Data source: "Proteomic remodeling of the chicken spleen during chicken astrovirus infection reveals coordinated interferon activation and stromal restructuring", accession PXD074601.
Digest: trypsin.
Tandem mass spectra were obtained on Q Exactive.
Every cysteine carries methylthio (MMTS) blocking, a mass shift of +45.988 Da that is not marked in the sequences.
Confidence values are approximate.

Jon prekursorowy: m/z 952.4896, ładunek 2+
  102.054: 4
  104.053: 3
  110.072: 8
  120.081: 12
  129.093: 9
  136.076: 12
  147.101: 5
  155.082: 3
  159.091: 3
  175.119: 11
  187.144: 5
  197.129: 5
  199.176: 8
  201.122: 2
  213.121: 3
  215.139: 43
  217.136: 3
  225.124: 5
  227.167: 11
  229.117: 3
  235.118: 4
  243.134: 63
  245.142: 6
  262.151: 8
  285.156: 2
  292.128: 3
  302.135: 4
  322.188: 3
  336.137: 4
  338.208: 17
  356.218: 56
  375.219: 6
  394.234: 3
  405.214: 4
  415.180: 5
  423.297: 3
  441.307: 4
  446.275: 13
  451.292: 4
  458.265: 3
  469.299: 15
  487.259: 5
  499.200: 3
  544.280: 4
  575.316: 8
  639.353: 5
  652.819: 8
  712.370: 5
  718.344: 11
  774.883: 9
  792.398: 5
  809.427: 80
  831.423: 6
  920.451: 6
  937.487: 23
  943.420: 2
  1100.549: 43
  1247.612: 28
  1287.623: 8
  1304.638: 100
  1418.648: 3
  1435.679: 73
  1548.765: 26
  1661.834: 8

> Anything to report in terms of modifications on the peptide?
No, there is none to report.

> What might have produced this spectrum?
EILLMGFYQPHEALSR - near certain

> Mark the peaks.
1304.638: y11
809.427: y7
1435.679: y12
243.134: b2
356.218: b3
215.139: a2
1100.549: y9
1247.612: y10
1548.765: y13
937.487: y8
338.208: b3-H2O
469.299: b4
446.275: y4
120.081: immonium F
136.076: immonium Y
175.119: y1
718.344: y12²⁺
774.883: y13²⁺
262.151: y2
1287.623: y11-NH3
1661.834: y14
110.072: immonium H
652.819: y11²⁺
575.316: y5
920.451: y8-NH3
831.423: y14²⁺
712.370: y6
792.398: y7-NH3
225.124: b2-H2O
639.353: b6-H2O
451.292: b4-H2O
336.137: internal-MGF
441.307: a4
235.118: internal-PH
102.054: a1
1418.648: y12-NH3
292.128: internal-YQ
104.053: immonium M
499.200: internal-MGFY
201.122: internal-LS